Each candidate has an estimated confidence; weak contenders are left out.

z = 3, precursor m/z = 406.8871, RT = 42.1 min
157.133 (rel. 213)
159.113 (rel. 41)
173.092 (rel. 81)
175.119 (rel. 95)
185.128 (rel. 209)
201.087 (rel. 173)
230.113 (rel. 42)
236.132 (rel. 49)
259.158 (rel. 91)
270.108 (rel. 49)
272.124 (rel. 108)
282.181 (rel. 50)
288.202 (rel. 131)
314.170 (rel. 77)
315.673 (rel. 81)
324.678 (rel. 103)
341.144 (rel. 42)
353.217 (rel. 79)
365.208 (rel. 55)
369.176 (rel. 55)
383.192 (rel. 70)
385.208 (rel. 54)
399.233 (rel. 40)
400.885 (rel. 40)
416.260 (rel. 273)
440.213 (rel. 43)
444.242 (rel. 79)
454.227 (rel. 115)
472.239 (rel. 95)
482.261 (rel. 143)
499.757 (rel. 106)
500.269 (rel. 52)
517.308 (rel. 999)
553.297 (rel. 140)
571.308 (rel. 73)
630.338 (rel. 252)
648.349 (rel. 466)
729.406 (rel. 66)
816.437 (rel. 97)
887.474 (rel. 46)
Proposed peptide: LAEASVMTQLR 0.99
Modifications: none; Formula: C51H91N15O17S; Precursor error: -3.6 ppm; Cleavages seen: 9 of 10; Precursor neutral mass: 1217.639 Da; Residues the ladder does not order: L1-A2
What each peak is: a(2) at 157.13 | internal AE-CO at 173.09 | y(1) at 175.12 | b(2) at 185.13 | internal AE at 201.09 | internal TQ at 230.11 | y(4)²⁺ at 259.16 | internal AEA at 272.12 | y(2) at 288.20 | b(3) at 314.17 | y(5)-H2O²⁺ at 315.67 | y(5)²⁺ at 324.68 | y(6)-H2O²⁺ at 365.21 | b(4) at 385.21 | y(3)-NH3 at 399.23 | precursor-H2O³⁺ at 400.89 | y(3) at 416.26 | y(8)-H2O²⁺ at 444.24 | b(5)-H2O at 454.23 | b(5) at 472.24 | y(4) at 517.31 | b(6) at 571.31 | y(5)-H2O at 630.34 | y(5) at 648.35 | y(6)-H2O at 729.41 | y(7)-H2O at 816.44 | y(8)-H2O at 887.47

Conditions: The biological material was derived from Homo sapiens. The spectra were recorded with HCD fragmentation.